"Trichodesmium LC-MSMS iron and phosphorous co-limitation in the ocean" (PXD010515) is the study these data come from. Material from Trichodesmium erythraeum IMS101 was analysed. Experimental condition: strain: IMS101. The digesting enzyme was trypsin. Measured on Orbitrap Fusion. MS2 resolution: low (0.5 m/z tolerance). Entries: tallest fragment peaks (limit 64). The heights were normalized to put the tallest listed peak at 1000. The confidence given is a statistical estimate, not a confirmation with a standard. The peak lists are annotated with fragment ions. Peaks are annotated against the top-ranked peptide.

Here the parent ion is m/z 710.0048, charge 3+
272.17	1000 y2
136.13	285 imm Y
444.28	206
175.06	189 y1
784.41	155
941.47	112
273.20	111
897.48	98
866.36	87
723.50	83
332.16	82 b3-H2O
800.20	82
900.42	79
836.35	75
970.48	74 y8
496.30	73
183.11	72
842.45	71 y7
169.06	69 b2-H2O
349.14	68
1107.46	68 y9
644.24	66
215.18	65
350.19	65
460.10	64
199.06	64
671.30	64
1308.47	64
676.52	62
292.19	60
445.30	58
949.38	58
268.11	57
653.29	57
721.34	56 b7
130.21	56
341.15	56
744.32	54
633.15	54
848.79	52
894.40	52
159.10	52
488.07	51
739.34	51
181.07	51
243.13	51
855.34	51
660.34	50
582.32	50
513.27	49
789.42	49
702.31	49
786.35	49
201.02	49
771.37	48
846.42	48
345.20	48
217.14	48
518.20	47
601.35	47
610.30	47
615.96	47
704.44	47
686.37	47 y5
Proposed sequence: EGYQATANWHQGVLWDPR
Confidence: strong
Intensity explained: 36%; Cleavages seen: 7 of 17; Protein's organism: Trichodesmium erythraeum; Measured neutral mass: 2126.993 Da; Stretches of unproven order: E1-A7, N8-W9, G12-V13, L14-D16